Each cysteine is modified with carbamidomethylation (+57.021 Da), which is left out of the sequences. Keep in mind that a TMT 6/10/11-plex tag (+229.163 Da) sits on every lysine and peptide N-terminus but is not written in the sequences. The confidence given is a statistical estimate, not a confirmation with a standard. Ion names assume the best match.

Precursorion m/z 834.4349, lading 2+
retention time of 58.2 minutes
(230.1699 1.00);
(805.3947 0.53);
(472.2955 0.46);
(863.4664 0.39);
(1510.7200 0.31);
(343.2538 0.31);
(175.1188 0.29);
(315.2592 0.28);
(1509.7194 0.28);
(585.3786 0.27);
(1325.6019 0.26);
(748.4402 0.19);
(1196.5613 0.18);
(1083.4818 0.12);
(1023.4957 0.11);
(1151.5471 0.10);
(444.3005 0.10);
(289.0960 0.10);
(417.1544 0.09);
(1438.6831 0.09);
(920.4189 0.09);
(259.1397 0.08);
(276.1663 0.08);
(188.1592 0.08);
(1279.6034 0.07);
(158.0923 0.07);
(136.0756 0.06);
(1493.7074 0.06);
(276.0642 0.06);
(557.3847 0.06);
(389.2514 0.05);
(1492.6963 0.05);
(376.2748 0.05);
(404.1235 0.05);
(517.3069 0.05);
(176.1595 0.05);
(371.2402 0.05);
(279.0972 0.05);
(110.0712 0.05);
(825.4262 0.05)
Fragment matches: {"230.17": "cleaved tag", "805.39": "y6", "472.30": "b2", "863.47": "b5", "343.25": "b1", "175.12": "y1", "315.26": "a1", "585.38": "b3", "1325.60": "y10", "748.44": "b4", "1196.56": "y9", "1083.48": "y8", "1023.50": "b6", "1151.55": "b7", "444.30": "a2", "289.10": "int CQ", "417.15": "int CQQ", "920.42": "y7", "259.14": "y2-NH3", "276.17": "y2", "1279.60": "b8", "158.09": "y1-NH3", "136.08": "immonium Y", "276.06": "int DC", "557.38": "a3", "389.25": "y3", "404.12": "int DCQ", "517.31": "y4", "371.24": "y3-H2O", "279.10": "int YD", "825.43": "prec-H2O++"}
Best hit: IELYDCQQITR 99%
Mods: only the fixed ones
Elemental formula: C69[13C]4H119N18[15N]O23S
Monoisotopic mass: 1666.8551 Da
Precursor error: +0.1 ppm
Share of listed intensity explained: 85%
Bonds covered: 10 of 10
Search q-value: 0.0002
Precursor neutral mass: 1666.855 Da

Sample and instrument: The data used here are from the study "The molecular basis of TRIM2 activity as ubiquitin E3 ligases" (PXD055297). The study covers Homo sapiens and Mus musculus. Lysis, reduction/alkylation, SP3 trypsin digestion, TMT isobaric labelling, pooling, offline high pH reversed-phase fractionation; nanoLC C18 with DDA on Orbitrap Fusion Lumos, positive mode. Protein digestion was performed with trypsin. The fragments were produced by HCD.